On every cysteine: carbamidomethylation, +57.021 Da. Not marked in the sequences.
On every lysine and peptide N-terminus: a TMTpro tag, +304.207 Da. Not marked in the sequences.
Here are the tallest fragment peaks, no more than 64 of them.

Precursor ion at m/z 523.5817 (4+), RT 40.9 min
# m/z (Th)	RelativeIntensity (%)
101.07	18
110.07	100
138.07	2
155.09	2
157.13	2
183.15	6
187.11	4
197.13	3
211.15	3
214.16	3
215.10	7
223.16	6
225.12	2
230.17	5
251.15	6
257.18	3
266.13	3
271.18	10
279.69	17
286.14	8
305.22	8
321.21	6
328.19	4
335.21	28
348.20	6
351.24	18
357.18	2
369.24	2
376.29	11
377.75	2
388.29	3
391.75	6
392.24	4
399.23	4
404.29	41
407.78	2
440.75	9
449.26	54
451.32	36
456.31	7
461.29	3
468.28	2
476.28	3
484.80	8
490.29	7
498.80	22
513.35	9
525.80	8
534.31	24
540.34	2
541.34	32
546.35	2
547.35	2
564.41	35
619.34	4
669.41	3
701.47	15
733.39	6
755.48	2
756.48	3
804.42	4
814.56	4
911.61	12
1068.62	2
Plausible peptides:
1. VHQLDVAIPLHLK | very strong, 99%
Mods: only the fixed ones; Elemental formula: C85[13C]14H165N21[15N]4O23; Calculated monoisotopic mass: 2090.2861 Da; Mass error: +5.5 ppm; Intensity explained: 86%; Organism: Mus musculus; Observed mass: 2090.298 Da
Marked peaks: 101.07 = imm. Q | 110.07 = imm. H | 183.15 = int IP-CO | 187.11 = int DV-CO | 211.15 = int IP | 215.10 = int DV | 223.16 = int LH-CO | 251.15 = int LH | 266.13 = int HQ | 271.18 = b2²⁺ | 286.14 = int DVA | 305.22 = whole tag | 328.19 = int LDV | 335.21 = b3²⁺ | 348.20 = int PLH | 351.24 = y3²⁺ | 357.18 = int QLD | 376.29 = a1 | 391.75 = b4²⁺ | 399.23 = int LDVA | 404.29 = b1 | 407.78 = y4²⁺ | 440.75 = b5-NH3²⁺ | 449.26 = b5²⁺ | 451.32 = y1 | 456.31 = y5²⁺ | 461.29 = int IPLH | 490.29 = b6-NH3²⁺ | 498.80 = b6²⁺ | 513.35 = a2 | 525.80 = b7-NH3²⁺ | 534.31 = b7²⁺ | 541.34 = b2 | 564.41 = y2 | 669.41 = b3 | 701.47 = y3 | 814.56 = y4 | 911.61 = y5

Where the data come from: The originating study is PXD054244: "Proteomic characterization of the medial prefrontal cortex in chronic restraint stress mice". The sample is from Mus musculus. Conditions of this sample: material: medial prefrontal cortex. The protease used was trypsin. Spectrometer: Orbitrap Fusion Lumos.